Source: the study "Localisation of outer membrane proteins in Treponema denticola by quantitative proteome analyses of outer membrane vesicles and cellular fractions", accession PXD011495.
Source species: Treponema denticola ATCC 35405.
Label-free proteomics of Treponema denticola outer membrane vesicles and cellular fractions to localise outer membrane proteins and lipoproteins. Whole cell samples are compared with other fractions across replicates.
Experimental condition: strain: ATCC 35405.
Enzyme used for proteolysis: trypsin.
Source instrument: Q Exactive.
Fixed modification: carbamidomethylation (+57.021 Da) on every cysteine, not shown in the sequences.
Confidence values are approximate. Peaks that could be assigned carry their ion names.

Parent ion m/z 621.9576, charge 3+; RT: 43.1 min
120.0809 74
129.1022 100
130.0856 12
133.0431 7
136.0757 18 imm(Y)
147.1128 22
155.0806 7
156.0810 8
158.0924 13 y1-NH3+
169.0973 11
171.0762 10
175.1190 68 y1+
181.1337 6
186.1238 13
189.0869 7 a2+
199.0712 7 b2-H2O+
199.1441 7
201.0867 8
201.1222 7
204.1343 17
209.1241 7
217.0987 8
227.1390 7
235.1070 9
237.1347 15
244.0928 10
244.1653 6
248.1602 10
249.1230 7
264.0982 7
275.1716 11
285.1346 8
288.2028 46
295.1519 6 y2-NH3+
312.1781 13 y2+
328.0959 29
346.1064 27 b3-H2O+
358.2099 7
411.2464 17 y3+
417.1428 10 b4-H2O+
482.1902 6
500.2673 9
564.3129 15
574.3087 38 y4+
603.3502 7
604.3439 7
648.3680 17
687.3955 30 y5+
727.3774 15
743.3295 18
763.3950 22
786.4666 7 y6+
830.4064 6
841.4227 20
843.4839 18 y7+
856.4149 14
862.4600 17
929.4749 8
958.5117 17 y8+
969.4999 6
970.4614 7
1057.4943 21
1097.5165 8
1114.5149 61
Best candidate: ESM[Oxidation]AEVNEDGVIYVHR
P(correct): 0.99
Elemental formula: C78H122N22O29S
Calculated monoisotopic mass: 1862.8469 Da
Share of listed intensity explained: 28%
Organism: Treponema denticola
Precursor neutral mass: 1862.851 Da
Order not fixed by the main ion series: E1-E8